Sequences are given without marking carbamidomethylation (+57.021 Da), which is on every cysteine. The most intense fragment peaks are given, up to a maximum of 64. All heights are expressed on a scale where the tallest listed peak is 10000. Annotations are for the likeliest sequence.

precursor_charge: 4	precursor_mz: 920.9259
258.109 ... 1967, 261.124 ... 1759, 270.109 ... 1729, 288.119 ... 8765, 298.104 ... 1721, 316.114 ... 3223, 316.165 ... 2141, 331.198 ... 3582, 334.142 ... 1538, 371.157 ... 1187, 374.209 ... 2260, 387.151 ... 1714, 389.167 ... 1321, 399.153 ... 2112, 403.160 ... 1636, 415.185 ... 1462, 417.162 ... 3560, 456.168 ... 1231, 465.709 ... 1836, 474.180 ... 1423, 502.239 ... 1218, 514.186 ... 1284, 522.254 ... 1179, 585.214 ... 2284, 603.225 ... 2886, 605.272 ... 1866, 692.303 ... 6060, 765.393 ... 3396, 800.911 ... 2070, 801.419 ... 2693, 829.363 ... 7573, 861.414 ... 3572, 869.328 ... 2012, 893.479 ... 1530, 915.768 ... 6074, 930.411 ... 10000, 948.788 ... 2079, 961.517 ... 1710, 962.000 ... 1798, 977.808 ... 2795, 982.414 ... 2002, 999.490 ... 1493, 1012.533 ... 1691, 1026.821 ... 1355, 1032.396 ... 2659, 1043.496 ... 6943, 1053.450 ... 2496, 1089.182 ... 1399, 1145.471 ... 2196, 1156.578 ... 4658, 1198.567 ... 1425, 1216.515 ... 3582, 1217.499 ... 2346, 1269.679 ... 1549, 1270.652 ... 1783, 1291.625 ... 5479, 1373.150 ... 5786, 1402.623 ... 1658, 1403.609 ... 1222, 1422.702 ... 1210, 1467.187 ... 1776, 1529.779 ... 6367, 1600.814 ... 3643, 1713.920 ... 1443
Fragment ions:
m/z 331.198: y3
m/z 605.272: y5
m/z 692.303: y6
m/z 829.363: y7
m/z 415.185: y7²⁺
m/z 930.411: y8
m/z 465.709: y8²⁺
m/z 1043.496: y9
m/z 522.254: y9²⁺
m/z 1156.578: y10
m/z 1529.779: y13
m/z 765.393: y13²⁺
m/z 1600.814: y14
m/z 800.911: y14²⁺
m/z 1291.625: y23²⁺
m/z 861.414: y23³⁺
m/z 1373.150: y24²⁺
m/z 915.768: y24³⁺
m/z 948.788: y25³⁺
m/z 977.808: y26³⁺
m/z 1026.821: y27³⁺
m/z 288.119: b3
m/z 417.162: b4
m/z 474.180: b5
m/z 603.225: b6
m/z 270.109: b3-H2O
m/z 399.153: b4-H2O
m/z 456.168: b5-H2O
m/z 585.214: b6-H2O
m/z 389.167: a4
m/z 258.109: int AEG
m/z 261.124: int PY
m/z 298.104: int DAE-H2O
m/z 316.114: int DAE
m/z 334.142: int GEF
m/z 374.209: int PYL
m/z 387.151: int AEGE
m/z 801.419: y14²⁺+i
First choice: TDAEGEFSVYGEEDETHAIAPYLLITHSCNPSK (very high, 99%)
Modified residues: only the fixed ones
Explained intensity: 74%
Cleavages seen: 17 of 32
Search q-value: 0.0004

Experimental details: Proteolysis: trypsin. The spectra were recorded with HCD fragmentation.